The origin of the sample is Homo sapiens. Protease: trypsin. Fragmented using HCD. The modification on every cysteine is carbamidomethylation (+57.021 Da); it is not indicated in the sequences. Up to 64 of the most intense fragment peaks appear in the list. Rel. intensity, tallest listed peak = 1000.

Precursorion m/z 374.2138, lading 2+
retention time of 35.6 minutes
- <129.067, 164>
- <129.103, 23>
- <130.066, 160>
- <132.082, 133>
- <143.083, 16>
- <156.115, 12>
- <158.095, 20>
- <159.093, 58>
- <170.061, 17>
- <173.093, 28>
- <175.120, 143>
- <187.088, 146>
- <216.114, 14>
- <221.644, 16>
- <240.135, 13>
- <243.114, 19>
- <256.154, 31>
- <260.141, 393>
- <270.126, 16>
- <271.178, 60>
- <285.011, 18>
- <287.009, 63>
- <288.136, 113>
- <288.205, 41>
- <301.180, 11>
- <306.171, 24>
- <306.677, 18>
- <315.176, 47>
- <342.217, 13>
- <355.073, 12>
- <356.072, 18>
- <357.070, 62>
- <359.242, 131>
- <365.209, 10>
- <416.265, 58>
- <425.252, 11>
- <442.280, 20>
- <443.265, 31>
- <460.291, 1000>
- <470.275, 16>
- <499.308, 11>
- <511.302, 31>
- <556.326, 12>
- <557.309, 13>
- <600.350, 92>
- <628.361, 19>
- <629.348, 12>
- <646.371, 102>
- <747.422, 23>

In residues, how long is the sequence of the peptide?
It has 6 residues.

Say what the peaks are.
* 175.12 = y1+
* 288.21 = y2+
* 359.24 = y3+
* 460.29 = y4+
* 646.37 = y5+
* 288.14 = b2+
* 158.10 = y1-NH3+
* 271.18 = y2-NH3+
* 342.22 = y3-NH3+
* 442.28 = y4-H2O+
* 443.27 = y4-NH3+
* 221.64 = y4-H2O++
* 628.36 = y5-H2O+
* 629.35 = y5-NH3+
* 315.18 = y5-NH3++
* 270.13 = b2-H2O+
* 260.14 = a2+
* 365.21 = p-H2O++
* 747.42 = p+
* 173.09 = int(TA)
* 159.09 = imm. W

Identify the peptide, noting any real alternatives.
{"TWTALR": 0.99}

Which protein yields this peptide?
Breast cancer anti-estrogen resistance protein 3 (BCAR3, O75815), residues 665 to 670.

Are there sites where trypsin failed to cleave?
Zero missed sites.

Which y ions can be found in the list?
y1, y2, y3, y4 and y5.

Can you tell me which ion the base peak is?
m/z 460.291 corresponds to y4+, i.e. the last 4 residues (TALR), charge 1+.